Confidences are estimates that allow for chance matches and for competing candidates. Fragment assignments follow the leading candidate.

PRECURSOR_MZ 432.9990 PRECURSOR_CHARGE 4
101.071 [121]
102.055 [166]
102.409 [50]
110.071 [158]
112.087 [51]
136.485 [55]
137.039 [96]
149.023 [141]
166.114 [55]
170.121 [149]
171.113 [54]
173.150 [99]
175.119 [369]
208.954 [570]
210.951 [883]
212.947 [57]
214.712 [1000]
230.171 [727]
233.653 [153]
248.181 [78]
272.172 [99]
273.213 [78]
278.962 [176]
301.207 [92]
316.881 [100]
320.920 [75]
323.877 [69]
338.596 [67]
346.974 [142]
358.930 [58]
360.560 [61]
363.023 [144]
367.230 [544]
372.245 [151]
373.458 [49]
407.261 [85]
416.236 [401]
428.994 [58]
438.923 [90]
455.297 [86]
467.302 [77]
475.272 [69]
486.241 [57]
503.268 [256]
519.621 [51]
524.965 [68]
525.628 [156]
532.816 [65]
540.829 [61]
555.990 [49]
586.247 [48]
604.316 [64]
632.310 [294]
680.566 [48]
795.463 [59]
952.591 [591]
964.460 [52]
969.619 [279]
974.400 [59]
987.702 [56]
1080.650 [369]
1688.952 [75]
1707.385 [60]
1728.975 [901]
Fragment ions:
y1: 175.119
y2: 272.172
y6: 969.619
y6^3+: 323.877
b1: 301.207
b2: 416.236
b3: 503.268
b4: 632.310
y6-17: 952.591
y7-17: 1080.650
y7-17^2+: 540.829
a1: 273.213
a3: 475.272
a4: 604.316
precursor: 1728.975
imm Q: 101.071
imm E: 102.055
imm R-17: 112.087
tag ion: 230.171
Peptide matches:
#1 (tmt)-ADSEQPSK(tmt)RPR, very strong
Mods: a TMT 6/10/11-plex tag on the N-terminus and a TMT 6/10/11-plex tag on K8
Calculated monoisotopic mass: 1727.9684 Da
Explained intensity: 44%
Backbone bonds with an ion: 7 of 10
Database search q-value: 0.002
Protein match: Deoxynucleoside triphosphate triphosphohydrolase SAMHD1 (SAMHD1, Q9Y3Z3)
Taxon: Homo sapiens
Neutral mass: 1727.967 Da

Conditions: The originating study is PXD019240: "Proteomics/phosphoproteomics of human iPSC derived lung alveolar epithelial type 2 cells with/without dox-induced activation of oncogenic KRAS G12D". The analysed material came from Homo sapiens. The proteins had been digested by trypsin. Which instrument? Q Exactive HF-X. Fragments with a clear isotope pattern were recalculated as singly charged ions.